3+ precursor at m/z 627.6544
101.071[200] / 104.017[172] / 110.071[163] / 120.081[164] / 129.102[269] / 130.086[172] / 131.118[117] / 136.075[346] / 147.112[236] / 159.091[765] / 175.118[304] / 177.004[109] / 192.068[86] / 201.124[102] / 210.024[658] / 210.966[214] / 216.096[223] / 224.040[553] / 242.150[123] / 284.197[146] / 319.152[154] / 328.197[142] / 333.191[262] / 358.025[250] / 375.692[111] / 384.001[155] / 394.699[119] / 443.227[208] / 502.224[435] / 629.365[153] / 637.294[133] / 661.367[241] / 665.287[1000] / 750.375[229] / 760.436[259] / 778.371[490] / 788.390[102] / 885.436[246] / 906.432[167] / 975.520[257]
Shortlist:
* SREEYLQSQVNTLWK (99%)
Elemental formula: C83H129N23O27; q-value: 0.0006; Neutral mass: 1879.941 Da
Annotated peaks:
Q immonium	101.07
y1-H2O	129.10
y1-NH3	130.09
Y immonium	136.08
y1	147.11
W immonium	159.09
internal QS	216.10
internal LQ	242.15
y2	333.19
internal QSQV	443.23
b4	502.22
a5	637.29
y5	661.37
b5	665.29
a6	750.38
y6	760.44
b6	778.37
b7	906.43
y8	975.52

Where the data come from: Enzymatic digestion was performed using trypsin. Instrument | Q Exactive HF.